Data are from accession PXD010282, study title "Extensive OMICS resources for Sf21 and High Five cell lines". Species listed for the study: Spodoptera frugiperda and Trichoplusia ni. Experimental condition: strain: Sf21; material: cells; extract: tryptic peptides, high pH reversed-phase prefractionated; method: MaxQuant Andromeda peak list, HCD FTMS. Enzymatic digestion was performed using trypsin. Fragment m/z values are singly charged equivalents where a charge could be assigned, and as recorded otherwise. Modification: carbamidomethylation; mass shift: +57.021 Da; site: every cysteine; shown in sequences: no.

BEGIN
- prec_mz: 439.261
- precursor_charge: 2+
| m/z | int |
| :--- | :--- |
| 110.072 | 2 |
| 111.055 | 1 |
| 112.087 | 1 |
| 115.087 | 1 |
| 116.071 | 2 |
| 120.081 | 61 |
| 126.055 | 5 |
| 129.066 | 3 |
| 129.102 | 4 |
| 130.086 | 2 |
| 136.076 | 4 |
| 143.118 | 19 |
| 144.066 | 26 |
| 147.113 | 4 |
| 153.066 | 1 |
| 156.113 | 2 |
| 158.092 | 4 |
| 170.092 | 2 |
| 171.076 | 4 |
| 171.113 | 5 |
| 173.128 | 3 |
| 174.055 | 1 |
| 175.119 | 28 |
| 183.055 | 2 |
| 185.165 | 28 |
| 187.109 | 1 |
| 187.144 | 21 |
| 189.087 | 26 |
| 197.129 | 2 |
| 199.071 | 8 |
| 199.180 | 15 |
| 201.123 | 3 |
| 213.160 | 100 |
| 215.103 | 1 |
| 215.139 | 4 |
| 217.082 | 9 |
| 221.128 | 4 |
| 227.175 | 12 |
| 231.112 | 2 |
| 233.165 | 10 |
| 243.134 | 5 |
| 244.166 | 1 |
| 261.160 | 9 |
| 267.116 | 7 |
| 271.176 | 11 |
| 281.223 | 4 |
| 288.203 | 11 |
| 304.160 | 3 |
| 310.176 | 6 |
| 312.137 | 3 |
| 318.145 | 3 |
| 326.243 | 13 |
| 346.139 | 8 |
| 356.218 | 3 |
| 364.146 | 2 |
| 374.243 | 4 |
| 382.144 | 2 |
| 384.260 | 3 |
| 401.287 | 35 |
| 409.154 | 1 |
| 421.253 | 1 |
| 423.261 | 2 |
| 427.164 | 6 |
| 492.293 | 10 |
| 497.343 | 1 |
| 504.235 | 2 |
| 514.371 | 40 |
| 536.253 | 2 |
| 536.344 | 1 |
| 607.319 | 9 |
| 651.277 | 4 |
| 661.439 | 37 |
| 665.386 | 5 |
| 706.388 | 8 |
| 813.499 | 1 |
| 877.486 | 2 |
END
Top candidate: DTFLIIR (prob. 0.80) or something else (prob. 0.20)
Observed mass: 876.507 Da
Peak labels: y1 (175.119), y2 (288.203), y3 (401.287), y4 (514.371), y5 (661.439), b2 (217.082), b3 (364.146), y1-NH3 (158.092), y2-NH3 (271.176), y3-NH3 (384.260), y4-NH3 (497.343), b2-H2O (199.071), b3-H2O (346.139), a2 (189.087), internal LI-CO (199.180), internal LI (227.175), internal FL-CO (233.165), internal FL (261.160), internal FLI (374.243), Imm-R-NH3 (112.087), Imm-F (120.081)